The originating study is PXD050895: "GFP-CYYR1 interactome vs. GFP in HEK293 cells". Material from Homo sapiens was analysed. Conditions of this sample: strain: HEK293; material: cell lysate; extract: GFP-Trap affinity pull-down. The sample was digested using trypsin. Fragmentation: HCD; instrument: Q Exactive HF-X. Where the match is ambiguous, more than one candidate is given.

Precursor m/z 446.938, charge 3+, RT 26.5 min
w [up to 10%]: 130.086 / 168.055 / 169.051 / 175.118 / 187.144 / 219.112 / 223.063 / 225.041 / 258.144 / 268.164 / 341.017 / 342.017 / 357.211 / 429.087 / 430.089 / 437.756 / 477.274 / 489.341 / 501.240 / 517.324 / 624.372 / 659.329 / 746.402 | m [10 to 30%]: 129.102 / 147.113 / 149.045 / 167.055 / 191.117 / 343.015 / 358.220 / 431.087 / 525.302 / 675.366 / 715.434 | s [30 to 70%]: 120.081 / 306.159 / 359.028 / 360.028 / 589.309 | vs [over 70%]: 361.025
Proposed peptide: KEVPAVPETLKK
Chance of being right: 99%
Competing matches: -
Elemental formula: C61H107N15O18 | Monoisotopic mass: 1337.7919 Da | Share of listed intensity explained: 20% | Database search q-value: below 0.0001 | Precursor neutral mass: 1337.792 Da | Order not shown by the fragments: K1-E2, P4-A5, P7-E8, T9-K11
Annotation: 129.102 -> y1-18; 130.086 -> y1-17; 147.113 -> y1; 258.144 -> b2; 357.211 -> b3; 358.220 -> y6^2; 489.341 -> y4; 525.302 -> b5; 624.372 -> b6; 715.434 -> y6